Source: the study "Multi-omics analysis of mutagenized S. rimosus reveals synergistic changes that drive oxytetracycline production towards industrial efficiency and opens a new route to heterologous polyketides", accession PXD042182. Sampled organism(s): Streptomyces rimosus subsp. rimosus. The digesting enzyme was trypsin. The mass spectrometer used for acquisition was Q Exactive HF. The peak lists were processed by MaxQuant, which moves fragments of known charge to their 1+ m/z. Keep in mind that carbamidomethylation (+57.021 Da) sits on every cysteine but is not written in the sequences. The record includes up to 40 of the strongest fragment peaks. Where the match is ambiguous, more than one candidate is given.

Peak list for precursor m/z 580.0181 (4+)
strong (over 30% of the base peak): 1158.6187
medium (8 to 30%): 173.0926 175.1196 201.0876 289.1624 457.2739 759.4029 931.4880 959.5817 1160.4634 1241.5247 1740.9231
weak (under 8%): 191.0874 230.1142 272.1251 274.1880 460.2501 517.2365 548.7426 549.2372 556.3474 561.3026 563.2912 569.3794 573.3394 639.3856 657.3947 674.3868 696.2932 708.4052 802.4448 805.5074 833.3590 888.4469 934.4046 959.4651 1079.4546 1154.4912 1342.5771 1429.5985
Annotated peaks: 175.1196 = y_1, 289.1624 = y_2, 457.2739 = b_5, 549.2372 = y_8++, 556.3474 = b_6, 639.3856 = b_7-H2O, 657.3947 = b_7, 696.2932 = y_5, 833.3590 = y_6, 934.4046 = y_7, 1079.4546 = y_8-H2O, 1154.4912 = y_9, 1241.5247 = y_10, 1342.5771 = y_11, 1429.5985 = y_12
Sequence: KGGTIVTCASTSGYTHEYDNR
Estimated probability: 99%
PTMs: only the fixed ones | Chemical formula: C96H149N29O36S | Calculated monoisotopic mass: 2316.0441 Da | Error: -0.3 ppm | Share of listed intensity explained: 26% | Source protein: Crotonyl-CoA reductase (ccr, A0ABY3YVC1) | Measured neutral mass: 2316.043 Da